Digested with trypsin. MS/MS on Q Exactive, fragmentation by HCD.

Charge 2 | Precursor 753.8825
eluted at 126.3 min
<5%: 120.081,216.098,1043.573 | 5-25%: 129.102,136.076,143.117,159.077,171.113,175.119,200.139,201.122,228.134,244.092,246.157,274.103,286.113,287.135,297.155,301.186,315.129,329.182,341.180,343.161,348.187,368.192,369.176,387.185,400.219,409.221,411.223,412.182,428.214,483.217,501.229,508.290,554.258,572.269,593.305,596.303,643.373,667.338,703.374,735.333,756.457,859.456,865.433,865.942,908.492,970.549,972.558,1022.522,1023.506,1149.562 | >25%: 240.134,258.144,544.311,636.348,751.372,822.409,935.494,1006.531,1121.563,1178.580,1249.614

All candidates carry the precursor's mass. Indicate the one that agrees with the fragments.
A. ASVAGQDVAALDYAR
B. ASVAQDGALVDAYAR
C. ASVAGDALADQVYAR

Candidate C, ASVAGDALADQVYAR. Matched b and y fragment ions: 9 for A, 10 for B and 17 for C.

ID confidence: secure, 99%
Peak annotations:
- y1, 175.119
- y2, 246.157
- y3, 409.221
- y4, 508.290
- y5, 636.348
- y6, 751.372
- y7, 822.409
- y8, 935.494
- y9, 1006.531
- y10, 1121.563
- y11, 1178.580
- y12, 1249.614
- b2, 159.077
- b3, 258.144
- b4, 329.182
- b6, 501.229
- b7, 572.269
- b3-H2O, 240.134
- b5-H2O, 368.192
- b6-H2O, 483.217
- b7-H2O, 554.258
- b8-H2O, 667.338
- a4, 301.186
- internal VA-CO, 143.117
- internal VA, 171.113
- internal QV-CO, 200.139
- internal DQ-CO, 216.098
- internal QV, 228.134
- internal DQ, 244.092
- internal ADQ, 315.129
- internal DQV, 343.161
- internal LADQ, 428.214
- Imm-Y, 136.076